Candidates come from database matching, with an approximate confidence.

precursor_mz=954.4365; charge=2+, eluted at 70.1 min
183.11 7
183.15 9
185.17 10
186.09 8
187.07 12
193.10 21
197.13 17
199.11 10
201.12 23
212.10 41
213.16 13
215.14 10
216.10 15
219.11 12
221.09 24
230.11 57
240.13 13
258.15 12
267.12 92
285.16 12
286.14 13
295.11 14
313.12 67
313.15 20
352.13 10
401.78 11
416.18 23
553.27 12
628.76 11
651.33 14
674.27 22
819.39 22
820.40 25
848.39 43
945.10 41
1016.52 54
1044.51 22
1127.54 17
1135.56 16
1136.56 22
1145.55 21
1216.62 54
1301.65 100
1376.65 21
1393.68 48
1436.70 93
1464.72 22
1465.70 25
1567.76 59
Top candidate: TGEQFERPVTVGYMYM [very likely]
Modified residues: none
Chemical formula: C85H126N20O26S2
Calculated mass: 1906.8594 Da
Mass error: -0.5 ppm
Share of listed intensity explained: 36%
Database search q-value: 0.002
Measured neutral mass: 1906.858 Da
Matched peaks: TVG-H2O internal (240.13), TVG internal (258.15), y2-H2O (295.11), y2 (313.12), GYM internal (352.13), b4 (416.18), b12(2+) (651.33), b6-H2O (674.27), a7 (820.40), b7 (848.39), a9 (1016.52), b9 (1044.51), b10-H2O (1127.54), b10 (1145.55), b12 (1301.65), b13 (1464.72)

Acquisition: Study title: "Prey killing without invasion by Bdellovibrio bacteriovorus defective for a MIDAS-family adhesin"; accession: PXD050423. Conditions of this sample: organism: Escherichia coli prey with Bdellovibrio bacteriovorus predator; strain: B. bacteriovorus HD100 Δbd0875 on E. coli S17-1; material: empty bdelloplasts enriched by Percoll gradient; genotype: predator deletion of bd0875 (MIDAS adhesin). For digestion, trypsin was used. Fragmentation: HCD; instrument: Q Exactive.